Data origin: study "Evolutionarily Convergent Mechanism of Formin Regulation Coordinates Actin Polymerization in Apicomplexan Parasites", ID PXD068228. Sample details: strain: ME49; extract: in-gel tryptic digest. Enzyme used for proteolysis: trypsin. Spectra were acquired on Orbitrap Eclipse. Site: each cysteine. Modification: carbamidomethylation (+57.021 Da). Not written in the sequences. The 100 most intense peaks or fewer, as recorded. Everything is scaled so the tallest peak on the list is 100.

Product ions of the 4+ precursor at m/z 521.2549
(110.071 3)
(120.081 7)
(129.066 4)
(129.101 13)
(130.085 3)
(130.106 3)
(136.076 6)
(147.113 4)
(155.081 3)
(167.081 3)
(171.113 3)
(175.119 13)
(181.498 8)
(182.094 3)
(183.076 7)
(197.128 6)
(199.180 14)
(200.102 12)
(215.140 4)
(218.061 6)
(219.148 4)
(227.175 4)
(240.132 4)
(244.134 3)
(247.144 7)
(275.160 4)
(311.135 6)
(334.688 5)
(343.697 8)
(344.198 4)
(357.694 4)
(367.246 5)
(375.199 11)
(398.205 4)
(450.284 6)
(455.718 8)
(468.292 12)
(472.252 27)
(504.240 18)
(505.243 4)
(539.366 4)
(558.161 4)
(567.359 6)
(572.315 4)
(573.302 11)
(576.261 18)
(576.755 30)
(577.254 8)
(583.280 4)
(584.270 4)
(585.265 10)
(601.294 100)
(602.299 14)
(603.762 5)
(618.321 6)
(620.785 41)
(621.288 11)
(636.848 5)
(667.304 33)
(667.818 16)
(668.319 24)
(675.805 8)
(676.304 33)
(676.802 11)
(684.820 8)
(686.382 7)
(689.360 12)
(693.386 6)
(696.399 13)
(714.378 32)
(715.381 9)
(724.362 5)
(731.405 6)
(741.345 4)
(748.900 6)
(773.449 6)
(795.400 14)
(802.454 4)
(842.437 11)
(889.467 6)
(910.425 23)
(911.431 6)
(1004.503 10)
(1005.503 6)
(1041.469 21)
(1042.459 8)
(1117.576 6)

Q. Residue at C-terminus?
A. R, that is, arginine.

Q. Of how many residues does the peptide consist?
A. 17 residues long.

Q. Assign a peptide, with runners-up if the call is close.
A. SRLDELQAQMDKYEAER (0.99)

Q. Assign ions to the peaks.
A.
| m/z | ion |
|---|---|
| 175.119 | y1 |
| 375.199 | y3 |
| 504.240 | y4 |
| 667.304 | y5 |
| 795.400 | y6 |
| 398.205 | y6++ |
| 910.425 | y7 |
| 455.718 | y7++ |
| 1041.469 | y8 |
| 585.265 | y9++ |
| 620.785 | y10++ |
| 684.820 | y11++ |
| 472.252 | b4 |
| 601.294 | b5 |
| 714.378 | b6 |
| 357.694 | b6++ |
| 842.437 | b7 |
| 576.261 | y9-H2O++ |
| 576.755 | y9-NH3++ |
| 675.805 | y11-H2O++ |
| 676.304 | y11-NH3++ |
| 583.280 | b5-H2O |
| 584.270 | b5-NH3 |
| 573.302 | a5 |
| 686.382 | a6 |
| 200.102 | int(QA) |
| 136.076 | Y immonium |
| 505.243 | y4 iso1 |
| 577.254 | y9-NH3++ iso1 |
| 602.299 | b5 iso1 |
| 621.288 | y10++ iso1 |
| 676.802 | y11-NH3++ iso1 |
| 715.381 | b6 iso1 |
| 911.431 | y7 iso1 |
Apparently also in the isolation window: RPLTVELEELQLEQQKK [z=4] - y1 147.113, b3 367.246, b4 468.292, b5 567.359, b6 696.399, y6 773.449